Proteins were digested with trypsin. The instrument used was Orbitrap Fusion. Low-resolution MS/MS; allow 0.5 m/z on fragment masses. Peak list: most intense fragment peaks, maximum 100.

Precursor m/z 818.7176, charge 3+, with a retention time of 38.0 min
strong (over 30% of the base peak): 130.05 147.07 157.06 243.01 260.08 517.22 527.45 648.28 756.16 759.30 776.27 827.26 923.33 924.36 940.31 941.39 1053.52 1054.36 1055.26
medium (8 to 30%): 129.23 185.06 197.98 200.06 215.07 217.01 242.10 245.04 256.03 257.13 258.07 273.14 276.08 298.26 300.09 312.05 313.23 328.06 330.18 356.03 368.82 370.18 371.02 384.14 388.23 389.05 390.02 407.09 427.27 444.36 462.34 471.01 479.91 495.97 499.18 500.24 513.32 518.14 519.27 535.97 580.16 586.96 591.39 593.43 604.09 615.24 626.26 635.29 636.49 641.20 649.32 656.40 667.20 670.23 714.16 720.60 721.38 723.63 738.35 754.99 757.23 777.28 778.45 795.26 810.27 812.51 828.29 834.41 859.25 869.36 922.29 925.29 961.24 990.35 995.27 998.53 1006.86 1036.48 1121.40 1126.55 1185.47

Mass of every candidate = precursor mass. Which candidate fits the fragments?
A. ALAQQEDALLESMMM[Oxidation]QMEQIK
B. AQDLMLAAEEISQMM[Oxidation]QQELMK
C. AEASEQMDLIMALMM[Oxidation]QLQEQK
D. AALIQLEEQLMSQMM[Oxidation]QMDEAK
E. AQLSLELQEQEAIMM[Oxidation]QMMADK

A, ALAQQEDALLESMMM[Oxidation]QMEQIK. Ion types: b and y; matched: 22 for A, 13 for B, 1 for C, 8 for D and 10 for E.

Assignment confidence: probable
Annotation:
y1 147.07
a2 157.06
b2 185.06
y2-H2O 242.10
b3 256.03
y2 260.08
y3-H2O 370.18
b4 384.14
y3 388.23
y4-H2O 499.18
y4 517.22
y4+i 518.14
b10²⁺ 527.45
b12²⁺ 635.29
b6 641.20
y5 648.28
y5+i 649.32
b7 756.16
b7+i 757.23
y6-NH3 759.30
y6 776.27
y6+i 777.28
b8-NH3 810.27
b8 827.26
b8+i 828.29
y7 923.33
y7+i 924.36
b9 940.31
b9+i 941.39
b10 1053.52
y8 1054.36
y8+i 1055.26
y9 1185.47